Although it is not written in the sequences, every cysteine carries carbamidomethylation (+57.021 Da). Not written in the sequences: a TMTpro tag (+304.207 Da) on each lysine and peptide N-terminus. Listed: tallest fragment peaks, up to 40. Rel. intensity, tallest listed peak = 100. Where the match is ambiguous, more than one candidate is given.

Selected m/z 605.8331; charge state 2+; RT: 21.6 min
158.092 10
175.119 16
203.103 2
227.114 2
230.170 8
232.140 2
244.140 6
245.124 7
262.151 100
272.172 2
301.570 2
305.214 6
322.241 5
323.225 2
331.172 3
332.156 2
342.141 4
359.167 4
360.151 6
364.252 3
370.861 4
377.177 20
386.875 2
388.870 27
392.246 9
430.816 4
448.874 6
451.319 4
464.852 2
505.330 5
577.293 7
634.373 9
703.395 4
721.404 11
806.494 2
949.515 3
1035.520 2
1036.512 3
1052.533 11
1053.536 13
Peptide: SLESIDSR
Est. probability: 99%
Molecular formula: C44[13C]7H88N12[15N]2O19; Calculated monoisotopic mass: 1209.6526 Da; Matched intensity: 66%; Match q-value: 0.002; Protein: Large ribosomal subunit protein eL30 (Rpl30l1, M0RD99); Residues: 10-17; Protein's organism: Rattus norvegicus; Order taken from the database: none
Fragment assignments:
y_1-NH3	158.09
y_1	175.12
y_2-H2O	244.14
y_2-NH3	245.12
y_2	262.15
intact tag	305.21
y_3-H2O	359.17
y_3-NH3	360.15
a_1	364.25
y_3	377.18
b_1	392.25
b_2	505.33
y_5	577.29
b_3	634.37
b_4-H2O	703.40
b_4	721.40
b_6	949.52

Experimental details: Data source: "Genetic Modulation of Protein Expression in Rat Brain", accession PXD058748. The sample was taken from Rattus norvegicus. Sample details: material: whole brain. Enzyme: trypsin. How were the spectra acquired? On Orbitrap Fusion, using HCD.